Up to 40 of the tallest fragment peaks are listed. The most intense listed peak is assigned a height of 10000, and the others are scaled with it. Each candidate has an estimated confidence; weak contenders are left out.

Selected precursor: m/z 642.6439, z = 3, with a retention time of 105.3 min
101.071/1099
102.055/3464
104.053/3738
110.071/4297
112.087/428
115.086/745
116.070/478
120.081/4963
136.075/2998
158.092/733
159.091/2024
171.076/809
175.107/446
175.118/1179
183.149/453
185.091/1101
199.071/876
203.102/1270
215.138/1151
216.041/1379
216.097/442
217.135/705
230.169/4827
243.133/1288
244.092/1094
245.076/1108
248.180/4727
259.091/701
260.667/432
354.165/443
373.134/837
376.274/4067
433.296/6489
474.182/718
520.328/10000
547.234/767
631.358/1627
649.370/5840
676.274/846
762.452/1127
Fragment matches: imm. E (102.055), imm. M (104.053), a2 (175.107), b2-H2O (185.091), b2 (203.102), int(EL-CO) (215.138), int(TN) (216.097), intact tag (230.169), int(EL) (243.133), int(NE) (244.092), int(ED) (245.076), int(EE) (259.091), y3++ (260.667), int(NEE) (373.134), y1 (376.274), y2 (433.296), int(TNEE) (474.182), y3 (520.328), b5 (547.234), y4-H2O (631.358), y4 (649.370), b6 (676.274), y5 (762.452)
Best hit: TTTNEELEDMLESGK[+229.1629]
ID confidence: very strong, 99%
Modified residues: a TMT 6/10/11-plex tag on K15
Elemental formula: C76[13C]4H133N18[15N]O33S
Calculated mass: 1924.9138 Da
Mass error: -2.1 ppm
Taxon: Mus musculus
Order taken from the database: T3-E5, L7-M10

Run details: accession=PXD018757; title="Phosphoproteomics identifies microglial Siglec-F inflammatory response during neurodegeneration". The sample was obtained from Mus musculus. Sample conditions: method: TMT labelled, phosphopeptide enrichment, LC-MS/MS; extract: phosphotyrosine enrichment. The sample was digested using trypsin. Fragmentation was carried out by HCD.